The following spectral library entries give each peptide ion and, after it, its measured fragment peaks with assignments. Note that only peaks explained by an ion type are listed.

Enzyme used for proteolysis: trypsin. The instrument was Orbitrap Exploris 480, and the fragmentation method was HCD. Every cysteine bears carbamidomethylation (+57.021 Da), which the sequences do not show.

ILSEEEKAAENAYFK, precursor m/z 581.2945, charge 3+
102.055  11 = immonium E
120.081  17 = immonium F
129.103  68 = y1-H2O+
136.076  18 = immonium Y
147.113  18 = y1+
199.181  72 = a2+
227.176  24 = b2+
294.182  17 = y2+
758.352  100 = y13++
814.895  39 = y14++
842.405  16 = y7+
913.444  28 = y8+
1041.540  11 = y9+
Certainty: near certain

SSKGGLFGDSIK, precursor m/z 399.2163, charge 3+
120.081  100 = immonium F
129.103  39 = y1-H2O+
130.087  10 = y1-NH3+
147.113  22 = y1+
228.135  10 = internal GGL
243.145  10 = internal KGG
260.087  5 = internal GDS
275.172  7 = a3+
333.676  6 = y6++
347.230  7 = y3+
356.229  6 = internal KGGL
393.214  5 = precursor-H2O+++
417.209  7 = b5+
460.207  4 = b10-NH3++
462.256  5 = y4+
502.300  5 = a6+
512.283  8 = b6-H2O+
519.278  43 = y5+
530.294  19 = b6+
666.347  13 = y6+
Certainty: near certain

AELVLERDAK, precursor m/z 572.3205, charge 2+
102.055  60 = immonium E
129.103  100 = y1-H2O+
130.087  12 = y1-NH3+
147.113  29 = y1+
173.092  38 = a2+
185.165  11 = internal LV-CO
201.087  73 = b2+
201.125  7 = y2-NH3+
213.161  7 = internal LV
218.150  57 = y2+
314.172  55 = b3+
385.247  7 = a4+
413.240  13 = b4+
415.742  7 = y7++
472.284  43 = y8++
489.281  9 = y4+
536.806  14 = y9++
618.322  32 = y5+
713.394  7 = y6-H2O+
731.407  92 = y6+
830.476  64 = y7+
926.497  62 = b8+
943.560  41 = y8+
997.531  10 = b9+
Certainty: near certain